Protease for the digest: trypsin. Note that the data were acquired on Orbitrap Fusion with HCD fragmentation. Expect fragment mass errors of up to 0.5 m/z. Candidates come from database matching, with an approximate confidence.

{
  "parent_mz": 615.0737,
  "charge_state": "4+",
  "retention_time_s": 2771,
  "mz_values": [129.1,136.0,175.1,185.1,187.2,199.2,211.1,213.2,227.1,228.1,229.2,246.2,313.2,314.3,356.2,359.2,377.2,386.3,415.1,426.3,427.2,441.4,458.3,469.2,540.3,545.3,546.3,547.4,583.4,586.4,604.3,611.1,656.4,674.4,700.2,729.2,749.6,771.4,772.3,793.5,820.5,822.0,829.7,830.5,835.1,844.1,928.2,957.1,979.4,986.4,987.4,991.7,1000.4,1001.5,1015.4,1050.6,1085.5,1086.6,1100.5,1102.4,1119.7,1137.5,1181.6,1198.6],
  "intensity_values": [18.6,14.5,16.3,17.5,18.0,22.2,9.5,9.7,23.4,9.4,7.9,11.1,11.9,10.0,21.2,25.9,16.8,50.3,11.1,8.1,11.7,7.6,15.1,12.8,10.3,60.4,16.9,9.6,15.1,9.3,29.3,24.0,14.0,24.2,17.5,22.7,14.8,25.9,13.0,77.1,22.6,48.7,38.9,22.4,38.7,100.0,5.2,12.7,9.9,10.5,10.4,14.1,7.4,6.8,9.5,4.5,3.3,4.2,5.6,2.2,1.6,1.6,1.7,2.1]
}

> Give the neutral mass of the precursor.
2456.266 Da. Working: subtract the proton mass 1.00728 from the m/z, then multiply by 4.

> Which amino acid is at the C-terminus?
R = arginine.

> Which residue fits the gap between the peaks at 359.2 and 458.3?
Observed difference: 99.1. Matching residue: valine (V). Residue mass: 99.1.

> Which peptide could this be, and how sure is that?
VVRTEDEMGLRVAETPESVIAR (0.99)

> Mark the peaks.
  844.1 b15++
  793.5 b14++
  545.3 y5+
  386.3 y7++
  835.1 b15-H2O++
  359.2 y3+
  771.4 y7+
  674.4 y6+
  729.2 b13++
  199.2 b2+
  546.3 y5+ M+1
  175.1 y1+
  458.3 y4+
  749.6 y14++
  991.7 b18-H2O++
  772.3 y7+ M+1
  957.1 b17++
  415.1 b7++
  246.2 y2+
  586.4 y11++
  441.4 y4-NH3+

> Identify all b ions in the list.
b2, b7, b13, b14, b15 and b17.

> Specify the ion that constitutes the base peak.
m/z 844.1 is labelled b15++, which refers to the first 15 residues (VVRTEDEMGLRVAET), charge 2+.